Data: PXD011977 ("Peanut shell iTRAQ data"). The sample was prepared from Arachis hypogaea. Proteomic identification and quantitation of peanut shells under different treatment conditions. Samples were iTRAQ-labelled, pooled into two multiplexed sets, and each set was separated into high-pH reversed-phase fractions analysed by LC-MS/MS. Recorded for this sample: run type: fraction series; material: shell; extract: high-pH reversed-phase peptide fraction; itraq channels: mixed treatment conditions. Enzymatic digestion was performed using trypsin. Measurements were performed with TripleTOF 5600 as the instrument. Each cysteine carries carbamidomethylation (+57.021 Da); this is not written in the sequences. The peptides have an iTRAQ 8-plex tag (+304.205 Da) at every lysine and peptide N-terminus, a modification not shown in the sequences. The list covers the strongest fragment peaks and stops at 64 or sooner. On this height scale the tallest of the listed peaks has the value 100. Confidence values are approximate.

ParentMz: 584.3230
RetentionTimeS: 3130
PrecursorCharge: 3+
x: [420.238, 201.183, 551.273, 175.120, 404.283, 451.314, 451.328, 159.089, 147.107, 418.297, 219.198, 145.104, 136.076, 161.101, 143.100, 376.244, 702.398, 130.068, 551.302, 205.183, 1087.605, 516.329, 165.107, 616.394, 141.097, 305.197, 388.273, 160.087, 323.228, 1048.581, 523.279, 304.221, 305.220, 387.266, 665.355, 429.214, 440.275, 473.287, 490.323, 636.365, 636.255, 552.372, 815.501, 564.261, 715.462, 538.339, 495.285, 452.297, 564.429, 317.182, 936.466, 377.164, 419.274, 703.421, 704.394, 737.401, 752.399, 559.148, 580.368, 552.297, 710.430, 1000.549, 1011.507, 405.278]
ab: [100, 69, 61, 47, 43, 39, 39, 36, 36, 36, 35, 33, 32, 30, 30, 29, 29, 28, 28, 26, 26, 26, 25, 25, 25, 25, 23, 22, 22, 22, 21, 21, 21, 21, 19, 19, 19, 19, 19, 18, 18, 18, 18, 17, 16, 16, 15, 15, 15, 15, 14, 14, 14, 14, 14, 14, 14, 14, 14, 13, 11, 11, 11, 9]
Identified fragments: 175.120 y1+, 387.266 y3+, 702.398 y5+, 1000.549 y9+, 1087.605 y10+, 420.238 b1+, 551.273 b2+, 936.466 b7+, 523.279 a2+, 636.365 a3+, 429.214 internal LWE, 159.089 immonium W
Candidates, best first:
* DMISGGALWELVR	99%
Mods: only the fixed ones
Mass error: +4.6 ppm
Matched intensity: 25%
Backbone bonds with an ion: 8 of 12
Precursor neutral mass: 1749.947 Da
Order taken from the database: G5-A7, W9-E10, L11-V12